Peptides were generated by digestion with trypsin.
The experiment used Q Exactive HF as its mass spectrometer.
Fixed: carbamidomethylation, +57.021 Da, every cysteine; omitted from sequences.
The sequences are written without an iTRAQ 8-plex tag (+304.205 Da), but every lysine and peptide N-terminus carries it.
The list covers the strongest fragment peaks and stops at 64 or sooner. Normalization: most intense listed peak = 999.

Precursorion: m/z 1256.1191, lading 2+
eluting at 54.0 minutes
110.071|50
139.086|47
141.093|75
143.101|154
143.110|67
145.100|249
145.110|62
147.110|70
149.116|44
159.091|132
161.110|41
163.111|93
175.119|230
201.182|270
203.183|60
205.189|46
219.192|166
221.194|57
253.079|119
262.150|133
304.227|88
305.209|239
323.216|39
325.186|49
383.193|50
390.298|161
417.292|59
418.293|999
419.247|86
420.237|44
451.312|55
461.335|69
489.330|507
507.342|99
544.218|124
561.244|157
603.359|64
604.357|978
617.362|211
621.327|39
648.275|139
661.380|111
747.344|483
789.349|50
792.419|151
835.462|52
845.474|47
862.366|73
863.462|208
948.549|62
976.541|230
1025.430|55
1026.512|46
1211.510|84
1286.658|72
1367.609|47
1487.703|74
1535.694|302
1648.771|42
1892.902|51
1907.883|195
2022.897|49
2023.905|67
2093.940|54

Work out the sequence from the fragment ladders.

Precursor m/z 1256.1191, charge 2+, neutral mass 2510.224 Da.

y ions read from the C-terminal end; the starting point is water plus a proton (19.018):
y1 175.119: +156.101 = R
y 561.244: +386.125 = a gap (residues unknown)
y 648.275: +87.031 = S
y 747.344: +99.069 = V
y 862.366: +115.022 = D
y 1025.430: +163.064 = Y
y 1211.510: +186.080 = W
y 1367.609: +156.099 = possibly R, or G + V
y 1535.694: +168.085 = possibly A + P
y 1648.771: +113.077 = L/I
y 1907.883: +259.112 = possibly C(+57.02) + V, or M + Q
y 2022.897: +115.014 = a gap consistent with D
y 2093.940: +71.043 = A
From the last y ion to the whole peptide (MH+): 417.29 = L/I with the terminal +304.21

b series, N-terminal end first, starting from the mass of a proton (1.007):
b1 418.293: +417.286 = L/I with the terminal +304.21
b2 489.330: +71.037 = A
b3 604.357: +115.027 = a gap consistent with D
b4 661.380: +57.023 = G
b5 792.419: +131.039 = M
b6 863.462: +71.043 = A
b7 976.541: +113.079 = L/I

Putting the steps together: LA[115.027]GMAL[168.085][156.099]WYDVS[386.125]R. This is not a full sequence. L = Leu or Ile.

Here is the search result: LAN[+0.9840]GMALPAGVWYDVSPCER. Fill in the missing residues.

115.027: N[+0.9840], 115.027 by calculation
168.085: PA, 168.090 by calculation
156.099: GV, 156.090 by calculation
386.125: PC[+57.0215]E, 386.126 by calculation
The peptide's calculated mass is 2510.224 Da.

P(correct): 99%
What each peak is: b1 418.293 | b3 604.357 | b2 489.330 | y6 747.344 | y13 1535.694 | y1 175.119 | b7 976.541 | b6 863.462 | y17 1907.883 | a1 390.298 | y4 561.244 | b5 792.419 | y5 648.275 | imm(W) 159.091 | y4-NH3 544.218 | b4 661.380 | y9 1211.510 | y7 862.366 | a2 461.335 | y18 13C 2023.905 | a7 948.549 | y8 1025.430 | y19 2093.940 | a6 835.462 | y18 2022.897 | internal-PAGV 325.186 | y11 1367.609 | y14 1648.771